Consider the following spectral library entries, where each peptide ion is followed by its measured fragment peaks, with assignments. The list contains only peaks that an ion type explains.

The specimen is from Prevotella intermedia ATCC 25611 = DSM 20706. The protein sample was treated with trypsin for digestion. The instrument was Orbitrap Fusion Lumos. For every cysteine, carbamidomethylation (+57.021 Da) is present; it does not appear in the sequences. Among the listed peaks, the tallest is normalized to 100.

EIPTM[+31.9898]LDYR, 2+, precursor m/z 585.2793
86.096  7% (imm L/I)
102.055  3% (a(1))
136.076  2% (imm Y)
158.092  2% (y(1)-NH3)
171.113  14% (int. PT-CO)
175.119  7% (y(1))
181.097  3% (int. PT-H2O)
199.108  12% (int. PT)
215.139  100% (a(2))
225.124  6% (b(2)-H2O)
243.134  10% (b(2))
247.075  1% (int. TM[+31.9898]-H2O)
249.127  1% (int. M[+31.9898]L-CO)
265.086  5% (int. TM[+31.9898])
277.122  1% (int. M[+31.9898]L)
321.156  2% (y(2)-NH3)
338.183  98% (y(2))
344.128  12% (int. PTM[+31.9898]-H2O)
362.138  9% (int. PTM[+31.9898])
378.170  1% (int. TM[+31.9898]L)
392.150  3% (int. M[+31.9898]LD)
415.690  3% (y(6)(2+))
453.210  8% (y(3))
455.212  3% (y(7)-H2O(2+))
464.216  64% (y(7)(2+))
475.223  3% (int. IPTM[+31.9898])
493.197  3% (int. TM[+31.9898]LD)
566.294  13% (y(4))
590.250  24% (int. PTM[+31.9898]LD)
729.325  32% (y(5))
812.362  4% (y(6)-H2O)
830.372  59% (y(6))
909.414  3% (y(7)-H2O)
927.425  84% (y(7))
ID confidence: 90%

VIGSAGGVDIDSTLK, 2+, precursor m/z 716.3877
129.102  3% (y(1)-H2O)
130.086  2% (y(1)-NH3)
145.061  3% (int. GS)
147.113  5% (y(1))
159.076  2% (int. SA)
171.113  4% (int. IG)
185.165  100% (a(2))
198.087  8% (int. GSA-H2O)
213.160  36% (b(2))
216.098  3% (int. GSA)
240.135  5% (int. IGS-H2O)
258.145  4% (int. IGS)
260.197  3% (y(2))
270.181  11% (b(3))
273.120  3% (int. GSAG)
329.146  3% (int. GGVD)
329.182  3% (int. IGSA)
329.219  2% (a(4))
339.203  4% (b(4)-H2O)
344.146  2% (int. DID)
357.214  4% (b(4))
361.245  4% (y(3))
400.256  3% (a(5))
410.240  3% (b(5)-H2O)
428.251  2% (b(5))
448.277  17% (y(4))
563.304  15% (y(5))
601.308  3% (y(13)-H2O(2+))
601.809  3% (y(13)-H2O(2+) iso1)
676.388  16% (y(6))
791.415  25% (y(7))
890.484  7% (y(8))
947.505  16% (y(9))
986.514  2% (y(10)-H2O)
1004.526  45% (y(10))
1075.562  19% (y(11))
1162.593  9% (y(12))
1163.597  10% (y(12) iso1)
1201.605  7% (y(13)-H2O)
1219.616  66% (y(13))
1220.619  68% (y(13) iso1)
ID confidence: 99%

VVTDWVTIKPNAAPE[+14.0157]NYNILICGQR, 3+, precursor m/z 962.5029
136.076  33% (imm Y)
159.092  18% (imm W)
171.149  63% (a(2))
175.119  20% (y(1))
199.144  55% (b(2))
201.124  9% (int. VT)
241.119  10% (int. PE[+14.0157])
242.187  14% (int. IK)
278.114  17% (int. NY)
283.141  23% (int. PNA)
286.155  12% (y(2)-NH3)
300.190  10% (b(3))
302.115  15% (int. DW)
354.178  25% (int. PNAA)
355.161  17% (int. PE[+14.0157]N)
360.200  17% (y(3))
387.204  8% (int. WVT)
403.162  39% (int. TDW)
415.219  18% (b(4))
502.230  30% (int. VTDW)
503.198  10% (y(4)-NH3)
518.224  11% (int. PE[+14.0157]NY)
520.231  37% (y(4))
573.303  10% (a(5))
601.302  17% (b(5))
633.315  46% (y(5))
700.364  15% (b(6))
746.397  82% (y(6))
783.404  10% (b(7)-H2O)
801.419  10% (b(7))
859.482  21% (y(7))
973.527  48% (y(8))
1136.590  34% (y(9))
1250.632  36% (y(10))
1393.687  20% (y(11))
1473.720  18% (y(12)-NH3)
1490.744  100% (y(12))
1561.789  13% (y(13))
1843.908  40% (y(16))
ID confidence: 90%

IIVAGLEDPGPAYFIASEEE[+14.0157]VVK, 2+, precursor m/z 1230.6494
143.118  6% (int. VA-CO)
147.113  8% (y(1))
171.113  11% (int. VA)
199.181  30% (a(2))
227.176  58% (b(2))
228.135  14% (int. VAG)
242.150  17% (int. AGL)
243.134  6% (int. LE)
246.182  9% (y(2))
284.198  14% (int. IVA)
300.157  5% (int. GLE)
323.172  15% (int. PGPA)
326.245  29% (b(3))
327.242  7% (y(3)-H2O)
341.219  21% (int. IVAG)
345.251  6% (y(3))
358.162  6% (int. LED)
371.194  9% (int. AGLE)
397.282  11% (b(4))
415.183  10% (int. GLED)
426.309  13% (a(5))
454.303  27% (b(5))
488.309  9% (y(4))
539.393  6% (a(6))
567.387  7% (b(6))
617.352  8% (y(5))
633.305  20% (int. PGPAYF)
663.353  5% (int. PAYFIA)
746.391  21% (y(6))
811.459  7% (b(8))
825.427  23% (y(15)(2+))
833.427  24% (y(7))
904.463  38% (y(8))
1017.548  20% (y(9))
1164.616  30% (y(10))
1327.681  14% (y(11))
1495.769  20% (y(13))
1552.792  16% (y(14))
1649.844  100% (y(15))
1764.868  12% (y(16))
ID confidence: 85%

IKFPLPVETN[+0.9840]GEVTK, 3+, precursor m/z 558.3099
120.080  46% (imm F)
129.102  100% (y(1)-H2O)
130.086  13% (y(1)-NH3)
147.112  31% (y(1))
242.186  17% (b(2))
248.160  25% (y(2))
326.172  26% (int. PVE)
347.229  14% (y(3))
348.725  29% (b(6)(2+))
358.211  19% (int. FPL)
366.179  21% (y(7)-H2O(2+))
486.306  30% (b(4))
528.764  31% (y(10)-H2O(2+))
533.294  47% (y(5))
537.771  39% (y(10)(2+))
599.392  29% (b(5))
648.320  85% (y(6))
749.368  98% (y(7))
795.508  25% (b(7))
860.400  35% (y(8)-H2O)
878.410  89% (y(8))
977.477  33% (y(9))
1056.525  21% (y(10)-H2O)
1074.528  28% (y(10))
ID confidence: 99%